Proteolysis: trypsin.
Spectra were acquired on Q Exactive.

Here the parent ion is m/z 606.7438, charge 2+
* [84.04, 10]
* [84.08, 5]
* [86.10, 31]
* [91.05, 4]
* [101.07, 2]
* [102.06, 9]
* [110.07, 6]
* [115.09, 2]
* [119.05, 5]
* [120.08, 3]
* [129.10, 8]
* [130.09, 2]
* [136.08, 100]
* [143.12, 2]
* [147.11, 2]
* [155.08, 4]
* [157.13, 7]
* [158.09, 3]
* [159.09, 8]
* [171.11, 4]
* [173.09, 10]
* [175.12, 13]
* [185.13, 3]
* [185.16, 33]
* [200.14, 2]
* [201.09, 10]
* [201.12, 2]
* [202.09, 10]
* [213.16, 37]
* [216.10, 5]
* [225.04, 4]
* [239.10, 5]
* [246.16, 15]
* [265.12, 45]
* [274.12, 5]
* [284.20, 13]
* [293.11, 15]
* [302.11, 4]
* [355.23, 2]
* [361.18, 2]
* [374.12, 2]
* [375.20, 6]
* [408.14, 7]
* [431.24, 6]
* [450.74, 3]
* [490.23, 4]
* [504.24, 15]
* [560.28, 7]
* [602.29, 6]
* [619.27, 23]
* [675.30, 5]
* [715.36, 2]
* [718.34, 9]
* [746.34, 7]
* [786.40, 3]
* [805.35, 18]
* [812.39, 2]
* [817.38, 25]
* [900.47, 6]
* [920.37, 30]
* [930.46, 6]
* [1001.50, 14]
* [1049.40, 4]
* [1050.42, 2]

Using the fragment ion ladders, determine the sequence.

Converting the precursor at m/z 606.7438 (2+) to neutral mass gives 1211.473 Da.

y-ion series, C-terminus onward, starting at 19.018 (water plus a proton):
y1 175.12: +156.10 = R
y2 246.16: +71.04 = A
y3 375.20: +129.04 = E
y4 504.24: +129.04 = E
y5 619.27: +115.03 = D
y6 805.35: +186.08 = W
y7 920.37: +115.02 = D
Last y -> MH+ (whole peptide): 292.11 = a gap, perhaps E + Y

For the b series, read from the N-terminus and start from a proton (1.007):
b2 293.11: +292.10 = a gap, perhaps E + Y
b3 408.14: +115.03 = D

These singly charged ions give only part of the sequence: <292.10>DWDEEAR.

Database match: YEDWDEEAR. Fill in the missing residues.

The gap of 292.10 is YE, calculated 292.106.
The peptide's calculated mass is 1211.473 Da.

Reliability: very strong
Fragment ions: imm E-18 at 84.04, imm E at 102.06, imm Y at 136.08, y1-17 at 158.09, imm W at 159.09, int EA-28 at 173.09, y1 at 175.12, int EA at 201.09, y2 at 246.16, a2 at 265.12, int DW-28 at 274.12, b2 at 293.11, int DW at 302.11, int DEE at 374.12, y3 at 375.20, b3 at 408.14, y4 at 504.24, y5 at 619.27, y6 at 805.35, y7 at 920.37
Probable co-eluting peptide: IVAIAADEAGQR, charge 2, m/z 607.33; its peaks: b2 at 213.16, b3 at 284.20, y4 at 431.24, y5 at 560.28, y6 at 675.30, y7 at 746.34, y8 at 817.38, y9 at 930.46, y10 at 1001.50